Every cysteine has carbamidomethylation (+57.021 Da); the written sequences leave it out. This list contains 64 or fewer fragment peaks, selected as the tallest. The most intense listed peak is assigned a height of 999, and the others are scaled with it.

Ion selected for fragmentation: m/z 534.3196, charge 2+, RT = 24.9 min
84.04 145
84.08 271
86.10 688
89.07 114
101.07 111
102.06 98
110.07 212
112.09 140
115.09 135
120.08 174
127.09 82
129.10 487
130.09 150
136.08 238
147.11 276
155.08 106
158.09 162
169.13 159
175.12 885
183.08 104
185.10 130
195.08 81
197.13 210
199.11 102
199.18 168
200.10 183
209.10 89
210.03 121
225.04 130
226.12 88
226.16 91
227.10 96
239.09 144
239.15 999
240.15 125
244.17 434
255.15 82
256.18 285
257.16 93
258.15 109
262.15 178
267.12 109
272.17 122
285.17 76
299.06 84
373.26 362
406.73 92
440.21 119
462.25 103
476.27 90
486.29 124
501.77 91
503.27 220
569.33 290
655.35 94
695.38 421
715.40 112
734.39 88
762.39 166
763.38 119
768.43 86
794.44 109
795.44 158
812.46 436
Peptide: VRPGAVDVVR
Conf.: 99%
Also possible: none
Modifications: none | Monoisotopic mass: 1066.6247 Da | Precursor error: -0.1 ppm | Share of listed intensity explained: 41% | Backbone bonds with an ion: 5 of 9 | Taxon: Mus musculus | Precursor neutral mass: 1066.625 Da | Residues whose order the peaks leave open: V1-R2, G4-D7
Peak assignments:
84.04 145 unassigned
84.08 271 unassigned
86.10 688 unassigned
89.07 114 unassigned
101.07 111 unassigned
102.06 98 unassigned
110.07 212 unassigned
112.09 140 Imm-R-NH3
115.09 135 unassigned
120.08 174 unassigned
127.09 82 unassigned
129.10 487 unassigned
130.09 150 unassigned
136.08 238 unassigned
147.11 276 unassigned
155.08 106 unassigned
158.09 162 y1-NH3
169.13 159 unassigned
175.12 885 y1
183.08 104 unassigned
185.10 130 unassigned
195.08 81 unassigned
197.13 210 unassigned
199.11 102 unassigned
199.18 168 unassigned
200.10 183 unassigned
209.10 89 unassigned
210.03 121 unassigned
225.04 130 unassigned
226.12 88 int. PGA
226.16 91 unassigned
227.10 96 unassigned
239.09 144 unassigned
239.15 999 b2-NH3
240.15 125 b2-NH3 isotope
244.17 434 unassigned
255.15 82 unassigned
256.18 285 b2
257.16 93 y2-NH3
258.15 109 unassigned
262.15 178 unassigned
267.12 109 unassigned
272.17 122 unassigned
285.17 76 y5-H2O(2+)
299.06 84 unassigned
373.26 362 y3
406.73 92 y8(2+)
440.21 119 int. PGAVD
462.25 103 unassigned
476.27 90 y9-NH3(2+)
486.29 124 unassigned
501.77 91 unassigned
503.27 220 unassigned
569.33 290 y5-H2O
655.35 94 unassigned
695.38 421 b7
715.40 112 y7
734.39 88 unassigned
762.39 166 unassigned
763.38 119 unassigned
768.43 86 unassigned
794.44 109 b8
795.44 158 y8-NH3
812.46 436 y8

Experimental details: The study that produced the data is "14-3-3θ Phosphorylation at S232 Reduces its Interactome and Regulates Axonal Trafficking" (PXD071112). Source organism: Mus musculus. Sample details: material: cerebral cortex; genotype: 14-3-3θ S232A knock-in; sex: male; time: 3 months of age; extract: anti-14-3-3θ immunoprecipitation. The protein sample was treated with trypsin for digestion. Fragmentation: HCD; instrument: LTQ Orbitrap Velos.